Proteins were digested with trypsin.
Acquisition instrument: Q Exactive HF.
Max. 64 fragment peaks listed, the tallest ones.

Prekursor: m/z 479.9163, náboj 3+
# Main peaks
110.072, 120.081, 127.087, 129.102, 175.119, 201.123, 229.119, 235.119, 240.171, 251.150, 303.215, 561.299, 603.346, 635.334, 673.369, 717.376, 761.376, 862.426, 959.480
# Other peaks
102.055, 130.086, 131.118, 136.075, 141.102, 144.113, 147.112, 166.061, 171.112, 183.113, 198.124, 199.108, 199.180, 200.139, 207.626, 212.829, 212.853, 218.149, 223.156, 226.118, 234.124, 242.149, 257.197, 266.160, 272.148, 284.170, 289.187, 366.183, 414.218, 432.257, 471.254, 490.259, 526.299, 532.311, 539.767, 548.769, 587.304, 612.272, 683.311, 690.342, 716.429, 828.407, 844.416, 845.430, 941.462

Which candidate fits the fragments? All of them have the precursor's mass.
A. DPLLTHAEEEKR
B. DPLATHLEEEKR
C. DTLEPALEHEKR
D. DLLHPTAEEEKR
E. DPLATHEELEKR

Best fit: D

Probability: 99%
Identified fragments: 175.119 [y_1 +R] | 303.215 [y_2 +K] | 432.257 [y_3 +E] | 561.299 [y_4 +E] | 690.342 [y_5 +E] | 761.376 [y_6 +A] | 862.426 [y_7 +T] | 959.480 [y_8 +P] | 548.769 [y_9(2+) +H] | 366.183 [y_9(3+)] | 229.119 [b_2 +DL] | 207.626 [y_3-H2O(2+)] | 272.148 [y_4-H2O(2+)] | 844.416 [y_7-H2O] | 941.462 [y_8-H2O] | 539.767 [y_9-H2O(2+)] | 201.123 [a_2] | 171.112 [int(PT-CO)] | 199.108 [int(PT)] | 223.156 [int(LH-CO)] | 235.119 [int(HP)] | 251.150 [int(LH)] | 102.055 [imm E] | 110.072 [imm H]